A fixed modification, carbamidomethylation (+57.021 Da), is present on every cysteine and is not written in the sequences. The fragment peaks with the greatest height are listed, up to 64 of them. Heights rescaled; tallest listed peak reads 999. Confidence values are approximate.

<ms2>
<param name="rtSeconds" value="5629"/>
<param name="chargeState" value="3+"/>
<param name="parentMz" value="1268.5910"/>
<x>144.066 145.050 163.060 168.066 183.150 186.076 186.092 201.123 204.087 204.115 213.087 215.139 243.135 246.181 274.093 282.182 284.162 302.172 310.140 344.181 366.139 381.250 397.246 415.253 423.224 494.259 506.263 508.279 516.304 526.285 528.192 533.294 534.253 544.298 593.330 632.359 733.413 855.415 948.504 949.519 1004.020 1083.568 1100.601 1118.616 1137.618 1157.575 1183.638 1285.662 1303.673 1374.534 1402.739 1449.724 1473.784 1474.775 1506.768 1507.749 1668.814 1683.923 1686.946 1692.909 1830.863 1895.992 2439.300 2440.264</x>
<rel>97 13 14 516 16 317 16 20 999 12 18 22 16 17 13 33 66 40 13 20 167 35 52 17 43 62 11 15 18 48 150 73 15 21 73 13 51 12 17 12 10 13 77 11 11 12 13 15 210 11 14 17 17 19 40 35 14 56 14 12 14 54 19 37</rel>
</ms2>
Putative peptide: SLTLEPDPIAVPGNVTVSAEVK with an N-glycan of about 1566 Da, composition not settled, taking the precursor as the M+2 isotope peak
How sure: probable
Competing matches: nothing close
Interpreted peaks: 246.181 (y2) | 533.294 (y5) | 632.359 (y6) | 733.413 (y7) | 1100.601 (y11) | 1692.909 (y17) | 201.123 (b2) | 302.172 (b3) | 415.253 (b4) | 544.298 (b5) | 1083.568 (y11-NH3) | 284.162 (b3-H2O) | 397.246 (b4-H2O) | 526.285 (b5-H2O) | 948.504 (b9-H2O) | 1118.616 (b11-H2O) | 516.304 (a5) | 144.066 (HexNAc fragment) | 168.066 (HexNAc-2H2O) | 186.076 (HexNAc-H2O) | 204.087 (HexNAc) | 366.139 (HexHexNAc) | 528.192 (Hex2HexNAc) | 1402.739 (Y3^2) | 2439.300 (Y1) | 213.087 (int PD) | 215.139 (int LT) | 243.135 (int LE) | 282.182 (int PIA) | 310.140 (int PDP) | 344.181 (int TLE) | 381.250 (int PIAV) | 423.224 (int PDPI) | 494.259 (int PDPIA) | 593.330 (int PDPIAV)

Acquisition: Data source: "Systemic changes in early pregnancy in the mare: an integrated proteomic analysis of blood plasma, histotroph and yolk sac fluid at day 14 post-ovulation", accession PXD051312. The sample was prepared from Equus caballus. Protease used: trypsin. MS/MS fragmentation: HCD.